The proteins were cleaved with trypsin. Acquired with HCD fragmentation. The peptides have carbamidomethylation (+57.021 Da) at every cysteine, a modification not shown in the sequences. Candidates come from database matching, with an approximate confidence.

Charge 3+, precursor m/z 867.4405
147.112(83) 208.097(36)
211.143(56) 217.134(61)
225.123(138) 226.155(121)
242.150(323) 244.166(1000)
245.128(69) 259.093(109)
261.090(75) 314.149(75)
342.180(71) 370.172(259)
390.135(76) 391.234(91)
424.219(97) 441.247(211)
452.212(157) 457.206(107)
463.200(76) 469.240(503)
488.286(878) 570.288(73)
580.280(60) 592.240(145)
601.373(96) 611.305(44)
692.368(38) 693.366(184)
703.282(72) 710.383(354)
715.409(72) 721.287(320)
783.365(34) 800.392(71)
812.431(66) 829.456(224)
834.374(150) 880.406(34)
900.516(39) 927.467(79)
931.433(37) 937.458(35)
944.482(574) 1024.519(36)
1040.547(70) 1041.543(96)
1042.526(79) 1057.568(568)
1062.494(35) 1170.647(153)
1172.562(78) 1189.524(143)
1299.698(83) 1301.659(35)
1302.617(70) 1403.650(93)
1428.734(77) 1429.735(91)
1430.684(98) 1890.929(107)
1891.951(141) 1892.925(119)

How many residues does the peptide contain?
The peptide has 23 residues.

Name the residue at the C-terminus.
The residue is lysine (K).

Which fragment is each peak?
y1+ 147.112; int. LP 211.143; int. PF-CO 217.134; b2-NH3+ 225.123; y2-H2O+ 226.155; b2+ 242.150; y2+ 244.166; int. PF 245.128; int. EE 259.093; int. ME 261.090; int. PFP 342.180; int. PTGN 370.172; int. MEE 390.135; y3+ 391.234; int. IDNN 457.206; int. PSFM 463.200; int. PTGNV 469.240; y4+ 488.286; int. PSFME 592.240; y5+ 601.373; b7-H2O+ 692.368; b7+ 710.383; y6+ 715.409; int. PSFMEE 721.287; y7-NH3+ 812.431; y7+ 829.456; y16-NH3++ 937.458; y8+ 944.482; b10-NH3+ 1024.519; y9-NH3+ 1040.547; b10+ 1041.543; y9+ 1057.568; y10+ 1170.647; y11+ 1299.698; y12+ 1428.734; y12+ iso1 1429.735; y16+ 1890.929

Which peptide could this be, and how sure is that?
LQPTGNVPSFMEEIIDNNLPFPK [99%]

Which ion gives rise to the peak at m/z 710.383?
The ion at m/z 710.383 is b7+, corresponding to the first 7 residues (LQPTGNV), charge 1+.

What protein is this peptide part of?
Pilus assembly protein (B9G79_14540, A0A1Z3NB73, Bdellovibrio bacteriovorus), residues 339 to 361.

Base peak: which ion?
The peak at m/z 244.166 belongs to y2+, i.e. the last 2 residues (PK), charge 1+.

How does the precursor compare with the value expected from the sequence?
m/z (calc) = 867.4404; error = +0.2 ppm.